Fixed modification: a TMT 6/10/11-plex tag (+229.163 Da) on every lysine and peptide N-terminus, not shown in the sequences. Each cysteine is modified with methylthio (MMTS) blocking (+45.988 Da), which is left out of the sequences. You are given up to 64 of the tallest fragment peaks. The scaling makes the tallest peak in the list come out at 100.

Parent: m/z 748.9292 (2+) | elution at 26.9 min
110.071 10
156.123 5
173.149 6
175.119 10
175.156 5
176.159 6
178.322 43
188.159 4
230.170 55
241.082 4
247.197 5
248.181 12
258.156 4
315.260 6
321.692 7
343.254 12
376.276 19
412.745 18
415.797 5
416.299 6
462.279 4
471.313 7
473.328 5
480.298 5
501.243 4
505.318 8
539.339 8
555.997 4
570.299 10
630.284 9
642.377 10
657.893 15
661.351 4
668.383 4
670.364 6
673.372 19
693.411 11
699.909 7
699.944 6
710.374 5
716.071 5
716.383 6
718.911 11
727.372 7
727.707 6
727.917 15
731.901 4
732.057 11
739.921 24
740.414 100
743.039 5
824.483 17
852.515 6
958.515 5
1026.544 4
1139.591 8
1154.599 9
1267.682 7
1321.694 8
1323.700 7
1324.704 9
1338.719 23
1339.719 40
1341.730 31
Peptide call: IQSDREYK
Est. probability: 0.50
Other contenders: LQSDREYK 0.50
Interpreted peaks for the leading candidate: parent-NH3++ (740.414), tag ion (230.170), parent-H2O++ (739.921), y1 (376.276), b4 (673.372), y4++ (412.745), y4 (824.483), b1 (343.254), y7 (1154.599), y2 (539.339), b2 (471.313), a1 (315.260), b6 (958.515), y6 (1026.544), y3 (668.383)

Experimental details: The analysed material came from Mus musculus. Conditions of this sample: strain: C57BL/6J; material: quadriceps muscle; extract: TiO2 phosphopeptide enrichment (acetyl-lysine flow-through); sex: male; mixed groups: young, aged, aged + Corylin, pooled reference. Proteolytic enzyme: trypsin. Data were collected on Orbitrap Fusion Lumos.